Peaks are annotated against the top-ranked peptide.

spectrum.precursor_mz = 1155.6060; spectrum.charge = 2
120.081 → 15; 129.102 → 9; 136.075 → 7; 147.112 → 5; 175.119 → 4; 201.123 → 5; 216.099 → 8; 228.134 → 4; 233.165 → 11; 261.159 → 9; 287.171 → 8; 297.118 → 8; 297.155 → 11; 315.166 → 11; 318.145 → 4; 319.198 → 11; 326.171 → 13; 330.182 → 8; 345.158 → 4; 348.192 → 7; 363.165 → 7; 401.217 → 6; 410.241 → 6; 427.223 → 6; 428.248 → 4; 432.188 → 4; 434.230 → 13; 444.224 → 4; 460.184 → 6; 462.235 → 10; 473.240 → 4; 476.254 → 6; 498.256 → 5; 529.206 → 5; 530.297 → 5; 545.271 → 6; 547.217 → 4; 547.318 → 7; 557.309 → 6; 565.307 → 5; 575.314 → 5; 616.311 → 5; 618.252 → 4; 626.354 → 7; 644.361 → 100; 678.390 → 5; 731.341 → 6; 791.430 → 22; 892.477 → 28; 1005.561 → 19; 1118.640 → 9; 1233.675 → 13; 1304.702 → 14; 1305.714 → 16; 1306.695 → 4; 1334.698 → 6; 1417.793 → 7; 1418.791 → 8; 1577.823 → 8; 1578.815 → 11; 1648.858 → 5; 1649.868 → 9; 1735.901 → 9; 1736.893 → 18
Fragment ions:
y_1: 147.112
y_3: 319.198
y_4: 434.230
y_6: 644.361
y_7: 791.430
y_8: 892.477
y_9: 1005.561
y_10: 1118.640
y_11: 1233.675
y_12: 1304.702
y_13: 1417.793
y_14: 1577.823
y_15: 1648.858
y_16: 1735.901
b_2: 261.159
b_3: 348.192
b_5: 476.254
b_6: 575.314
y_1-18: 129.102
y_2-17: 201.123
y_6-18: 626.354
b_3-18: 330.182
b_4-18: 401.217
b_6-18: 557.309
a_2: 233.165
int(SAG): 216.099
int(AGV): 228.134
int(SAGV): 315.166
int(PLD): 326.171
int(AC(+57.02)L): 345.158
int(FSAG): 363.165
int(SAC(+57.02)L): 432.188
int(C(+57.02)LAD): 460.184
int(FPLD): 473.240
int(PLDTA): 498.256
imm F: 120.081
y_12 M+1: 1305.714
y_13 M+1: 1418.791
y_14 M+1: 1578.815
y_15 M+1: 1649.868
y_16 M+1: 1736.893
Ranking:
* IFSAGVSAC(+57.02)LADIITFPLDTAK, confident, 99%
Modifications: carbamidomethylation on C9
Bond coverage: 17 of 21
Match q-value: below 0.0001
From protein: Mitochondrial brown fat uncoupling protein 1 (Ucp1, P12242)
Position in protein: 17-38
Taxon: Mus musculus

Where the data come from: Source organism: Mus musculus. Sample conditions: genotype: wild type; material: heart; extract: integral membrane fraction (carbonate-extracted); time: adult. Proteins were proteolysed with trypsin.